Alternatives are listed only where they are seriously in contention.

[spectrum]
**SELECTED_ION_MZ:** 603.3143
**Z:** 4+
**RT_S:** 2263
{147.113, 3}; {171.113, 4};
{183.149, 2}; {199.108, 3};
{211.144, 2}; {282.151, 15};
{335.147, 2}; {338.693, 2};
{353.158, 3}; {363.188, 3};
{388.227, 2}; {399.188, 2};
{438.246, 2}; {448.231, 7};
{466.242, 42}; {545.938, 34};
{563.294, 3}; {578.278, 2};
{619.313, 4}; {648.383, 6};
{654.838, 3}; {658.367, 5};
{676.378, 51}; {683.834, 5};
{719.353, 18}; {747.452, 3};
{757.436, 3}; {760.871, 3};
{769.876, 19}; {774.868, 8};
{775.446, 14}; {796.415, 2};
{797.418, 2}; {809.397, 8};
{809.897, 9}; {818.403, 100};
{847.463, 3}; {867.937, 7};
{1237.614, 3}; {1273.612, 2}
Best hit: HGGTIPIVPTAEFQDRISGASEK
Probability correct: 0.99
Mods: none
Calculated mass: 2409.2288 Da
Mass error: -0.3 ppm
Intensity explained: 96%
From protein: Glutamate dehydrogenase 1, mitochondrial (GLUD1, P00367)
Protein positions: 481-503
Stretches of unproven order: H1-T4, F13-D15, R16-I17, S18-A20, S21-E22
Peak identities: 147.113 -> y1, 363.188 -> y3, 578.278 -> y6, 847.463 -> y8, 1237.614 -> y11, 619.313 -> y11(2+), 683.834 -> y12(2+), 719.353 -> y13(2+), 769.876 -> y14(2+), 818.403 -> y15(2+), 545.938 -> y15(3+), 867.937 -> y16(2+), 353.158 -> b4, 466.242 -> b5, 563.294 -> b6, 282.151 -> b6(2+), 676.378 -> b7, 338.693 -> b7(2+), 775.446 -> b8, 388.227 -> b8(2+), 760.871 -> y14-H2O(2+), 809.397 -> y15-H2O(2+), 809.897 -> y15-NH3(2+), 335.147 -> b4-H2O, 448.231 -> b5-H2O, 658.367 -> b7-H2O, 757.436 -> b8-H2O, 438.246 -> a5, 648.383 -> a7, 747.452 -> a8, 171.113 -> internal PT-CO, 183.149 -> internal IP-CO, 199.108 -> internal PT, 211.144 -> internal IP, 399.188 -> internal PTAE

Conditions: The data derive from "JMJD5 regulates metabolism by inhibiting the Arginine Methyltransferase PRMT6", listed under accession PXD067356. Organisms in this study: Homo sapiens and Mus musculus. Sample details: genotype: JMJD5 catalytically dead mutant. The proteins were cleaved with trypsin. For these measurements the instrument was Orbitrap Fusion Lumos and fragmentation was done by HCD.